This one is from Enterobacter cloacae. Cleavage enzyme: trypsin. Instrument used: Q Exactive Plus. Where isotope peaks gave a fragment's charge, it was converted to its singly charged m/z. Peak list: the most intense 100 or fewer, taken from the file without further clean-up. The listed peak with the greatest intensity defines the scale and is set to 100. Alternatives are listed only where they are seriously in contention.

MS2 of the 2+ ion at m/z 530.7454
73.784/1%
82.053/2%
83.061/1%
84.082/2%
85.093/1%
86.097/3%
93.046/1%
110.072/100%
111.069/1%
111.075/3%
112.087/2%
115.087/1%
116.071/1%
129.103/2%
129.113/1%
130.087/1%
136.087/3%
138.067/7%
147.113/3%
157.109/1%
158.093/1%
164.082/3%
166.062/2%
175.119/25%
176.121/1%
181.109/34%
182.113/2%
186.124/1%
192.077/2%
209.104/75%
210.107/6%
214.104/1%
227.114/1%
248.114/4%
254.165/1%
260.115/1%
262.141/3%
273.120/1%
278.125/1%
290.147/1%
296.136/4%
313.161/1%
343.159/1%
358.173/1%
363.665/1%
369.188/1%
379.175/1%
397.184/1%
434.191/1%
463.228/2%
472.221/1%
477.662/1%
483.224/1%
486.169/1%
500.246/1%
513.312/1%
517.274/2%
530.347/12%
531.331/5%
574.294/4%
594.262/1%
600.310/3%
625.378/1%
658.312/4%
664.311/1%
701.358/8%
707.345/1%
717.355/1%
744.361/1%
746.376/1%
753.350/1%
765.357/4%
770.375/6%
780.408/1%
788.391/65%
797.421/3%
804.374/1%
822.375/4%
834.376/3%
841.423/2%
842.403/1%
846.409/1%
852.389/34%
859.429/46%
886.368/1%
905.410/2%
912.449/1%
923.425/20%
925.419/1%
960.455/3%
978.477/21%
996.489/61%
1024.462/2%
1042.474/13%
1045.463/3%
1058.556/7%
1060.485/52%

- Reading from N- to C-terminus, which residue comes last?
  R, that is, arginine.

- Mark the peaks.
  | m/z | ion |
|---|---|
| 175.119 | y1 |
| 290.147 | y2 |
| 517.274 | y4 |
| 664.311 | y5 |
| 765.357 | y6 |
| 852.389 | y7 |
| 923.425 | y8 |
| 209.104 | b2 |
| 296.136 | b3 |
| 397.184 | b4 |
| 886.368 | b8 |
| 157.109 | y1-18 |
| 158.093 | y1-17 |
| 273.120 | y2-17 |
| 500.246 | y4-17 |
| 600.310 | y5-64 |
| 701.358 | y6-64 |
| 788.391 | y7-64 |
| 834.376 | y7-18 |
| 859.429 | y8-64 |
| 905.410 | y8-18 |
| 278.125 | b3-18 |
| 379.175 | b4-18 |
| 594.262 | b6-64 |
| 707.345 | b7-64 |
| 822.375 | b8-64 |
| 181.109 | a2 |
| 369.188 | a4 |
| 1060.485 | p |
| 343.159 | internal-NID |
| 86.097 | Imm-L/I |
| 110.072 | Imm-H |
| 112.087 | Imm-R-17 |
| 129.113 | Imm-R |
| 111.075 | Imm-H iso1 |
| 176.121 | y1 iso1 |
| 182.113 | a2 iso1 |
| 210.107 | b2 iso1 |

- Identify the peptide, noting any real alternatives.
  #1 HASTM(ox)NIDR: near certain

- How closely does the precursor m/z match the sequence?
  Calc. m/z 530.7456, error -0.5 ppm.

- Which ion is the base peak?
  The peak at m/z 110.072 is assigned to Imm-H, which represents the immonium ion of histidine.

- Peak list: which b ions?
  b2, b3, b4 and b8.

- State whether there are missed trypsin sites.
  None were missed.